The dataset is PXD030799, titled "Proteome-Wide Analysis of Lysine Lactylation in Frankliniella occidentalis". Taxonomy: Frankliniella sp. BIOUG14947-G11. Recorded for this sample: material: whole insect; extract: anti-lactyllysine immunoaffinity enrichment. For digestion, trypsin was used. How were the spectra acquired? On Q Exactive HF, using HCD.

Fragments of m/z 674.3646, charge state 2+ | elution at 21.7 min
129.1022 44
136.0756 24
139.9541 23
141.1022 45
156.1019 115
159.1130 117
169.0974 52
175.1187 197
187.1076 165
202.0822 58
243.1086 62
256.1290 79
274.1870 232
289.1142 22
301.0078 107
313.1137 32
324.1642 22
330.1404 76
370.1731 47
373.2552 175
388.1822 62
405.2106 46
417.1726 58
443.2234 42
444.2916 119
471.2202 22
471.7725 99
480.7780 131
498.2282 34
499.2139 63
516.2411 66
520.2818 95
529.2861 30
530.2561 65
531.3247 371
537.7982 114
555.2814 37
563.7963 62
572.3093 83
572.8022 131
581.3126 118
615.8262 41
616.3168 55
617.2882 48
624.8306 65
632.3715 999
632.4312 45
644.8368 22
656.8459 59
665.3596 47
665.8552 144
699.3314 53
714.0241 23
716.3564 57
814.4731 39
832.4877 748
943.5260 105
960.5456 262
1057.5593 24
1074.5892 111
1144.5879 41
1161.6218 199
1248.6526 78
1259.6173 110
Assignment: VSSNQK(lac)TSAVVR (confidence 90%)
PTMs: lactylation on K6
Chemical formula: C55H98N18O21
Calculated mass: 1346.7154 Da
Error: -0.6 ppm
Intensity explained: 86%
Measured neutral mass: 1346.715 Da
Matched peaks: 175.1187 [y1+], 274.1870 [y2+], 373.2552 [y3+], 444.2916 [y4+], 531.3247 [y5+], 632.3715 [y6+], 832.4877 [y7+], 960.5456 [y8+], 480.7780 [y8++], 1074.5892 [y9+], 537.7982 [y9++], 1161.6218 [y10+], 581.3126 [y10++], 1248.6526 [y11+], 624.8306 [y11++], 187.1076 [b2+], 388.1822 [b4+], 516.2411 [b5+], 716.3564 [b6+], 814.4731 [y7-H2O+], 943.5260 [y8-NH3+], 471.7725 [y8-H2O++], 1057.5593 [y9-NH3+], 529.2861 [y9-NH3++], 1144.5879 [y10-NH3+], 572.3093 [y10-H2O++], 572.8022 [y10-NH3++], 615.8262 [y11-H2O++], 616.3168 [y11-NH3++], 169.0974 [b2-H2O+], 256.1290 [b3-H2O+], 370.1731 [b4-H2O+], 498.2282 [b5-H2O+], 499.2139 [b5-NH3+], 699.3314 [b6-NH3+], 159.1130 [a2+], 665.3596 [p-H2O++], 665.8552 [p-NH3++], 202.0822 [internal SN], 243.1086 [internal NQ], 289.1142 [internal SSN], 330.1404 [internal SNQ], 417.1726 [internal SSNQ], 443.2234 [internal NQK(lac)], 530.2561 [internal SNQK(lac)]